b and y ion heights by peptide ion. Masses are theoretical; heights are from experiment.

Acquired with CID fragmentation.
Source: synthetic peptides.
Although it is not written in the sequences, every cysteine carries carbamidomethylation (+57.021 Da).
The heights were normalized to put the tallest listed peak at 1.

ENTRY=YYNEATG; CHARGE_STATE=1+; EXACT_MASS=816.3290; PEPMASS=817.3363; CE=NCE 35
Mass & Int. & ion \\
327.134 & 0.03 & b2 \\
441.177 & 0.10 & b3 \\
491.210 & 0.08 & y5 \\
570.219 & 0.33 & b4 \\
641.257 & 1.00 & b5 \\
654.273 & 0.01 & y6 \\
742.304 & 0.77 & b6 \\
END

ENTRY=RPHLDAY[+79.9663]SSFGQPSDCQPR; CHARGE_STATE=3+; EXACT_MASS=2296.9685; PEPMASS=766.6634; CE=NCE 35
Mass & Int. & ion \\
254.161 & 0.09 & b2 \\
272.172 & 0.06 & y2 \\
391.220 & 0.02 & b3 \\
400.230 & 0.02 & y3 \\
430.190 & 0.28 & y7++ \\
467.203 & 0.01 & b7++ \\
494.219 & 0.03 & y8++ \\
510.719 & 0.03 & b8++ \\
522.730 & 0.06 & y9++ \\
554.235 & 0.04 & b9++ \\
560.261 & 0.13 & y4 \\
596.264 & 0.06 & y10++ \\
619.331 & 0.26 & b5 \\
627.769 & 0.05 & b10++ \\
639.780 & 0.02 & y11++ \\
656.280 & 0.17 & b11++ \\
675.288 & 0.07 & y5 \\
683.296 & 0.01 & y12++ \\
690.368 & 0.02 & b6 \\
720.309 & 0.97 & b12++ \\
804.811 & 0.02 & y13++ \\
812.351 & 0.04 & b14++ \\
859.373 & 1.00 & y7 \\
869.865 & 0.05 & b15++ \\
933.398 & 0.02 & b7 \\
949.880 & 0.04 & b16++ \\
954.385 & 0.01 & y16++ \\
987.431 & 0.05 & y8 \\
1013.909 & 0.21 & b17++ \\
1020.430 & 0.04 & b8 \\
1022.915 & 0.25 & y17++ \\
1044.453 & 0.12 & y9 \\
1062.436 & 0.01 & b18++ \\
1107.462 & 0.05 & b9 \\
1191.521 & 0.02 & y10 \\
1254.530 & 0.07 & b10 \\
1311.552 & 0.03 & b11 \\
1439.610 & 0.13 & b12 \\
END

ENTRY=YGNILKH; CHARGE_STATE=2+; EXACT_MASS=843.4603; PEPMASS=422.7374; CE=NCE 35
Mass & Int. & ion \\
156.077 & 1.00 & y1 \\
221.092 & 0.19 & b2 \\
284.172 & 0.12 & y2 \\
312.695 & 0.20 & y5++ \\
335.135 & 0.45 & b3 \\
341.206 & 0.33 & y6++ \\
345.203 & 0.04 & b6++ \\
397.256 & 0.42 & y3 \\
448.219 & 0.21 & b4 \\
510.340 & 0.21 & y4 \\
561.303 & 0.32 & b5 \\
624.383 & 0.25 & y5 \\
681.404 & 0.25 & y6 \\
689.398 & 0.20 & b6 \\
END

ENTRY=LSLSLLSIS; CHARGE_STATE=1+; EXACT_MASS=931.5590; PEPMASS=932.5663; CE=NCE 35
Mass & Int. & ion \\
514.324 & 0.16 & b5 \\
627.408 & 0.25 & b6 \\
714.440 & 0.41 & b7 \\
732.450 & 0.06 & y7 \\
819.482 & 0.09 & y8 \\
827.524 & 1.00 & b8 \\
END

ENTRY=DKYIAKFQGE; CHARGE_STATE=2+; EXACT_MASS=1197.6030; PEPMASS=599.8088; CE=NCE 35
Mass & Int. & ion \\
205.082 & 0.03 & y2 \\
244.129 & 0.19 & b2 \\
333.140 & 0.04 & y3 \\
340.174 & 0.01 & y6++ \\
396.716 & 0.01 & y7++ \\
407.193 & 0.38 & b3 \\
433.742 & 0.07 & b7++ \\
478.248 & 0.05 & y8++ \\
480.209 & 0.16 & y4 \\
497.771 & 0.10 & b8++ \\
520.277 & 0.39 & b4 \\
526.282 & 0.06 & b9++ \\
542.295 & 0.34 & y9++ \\
591.314 & 0.48 & b5 \\
608.304 & 0.25 & y5 \\
679.341 & 0.92 & y6 \\
719.409 & 0.19 & b6 \\
792.425 & 0.95 & y7 \\
866.477 & 0.09 & b7 \\
955.488 & 1.00 & y8 \\
994.536 & 0.07 & b8 \\
1051.557 & 0.02 & b9 \\
END

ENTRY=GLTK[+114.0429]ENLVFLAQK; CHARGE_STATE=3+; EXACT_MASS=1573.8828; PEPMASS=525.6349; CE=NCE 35
Mass & Int. & ion \\
171.113 & 0.02 & b2 \\
272.160 & 0.02 & b3 \\
275.171 & 0.01 & y2 \\
303.684 & 0.11 & y5++ \\
346.208 & 0.10 & y3 \\
353.218 & 0.12 & y6++ \\
409.760 & 0.03 & y7++ \\
435.738 & 0.15 & b7++ \\
459.293 & 0.13 & y4 \\
485.272 & 0.41 & b8++ \\
514.298 & 0.19 & b4 \\
558.806 & 0.06 & b9++ \\
606.361 & 1.00 & y5 \\
615.348 & 0.04 & b10++ \\
643.341 & 0.03 & b5 \\
650.867 & 0.02 & b11++ \\
652.372 & 0.04 & y10++ \\
702.896 & 0.24 & y11++ \\
705.429 & 0.30 & y6 \\
714.896 & 0.06 & b12++ \\
757.384 & 0.03 & b6 \\
870.468 & 0.09 & b7 \\
969.536 & 0.04 & b8 \\
END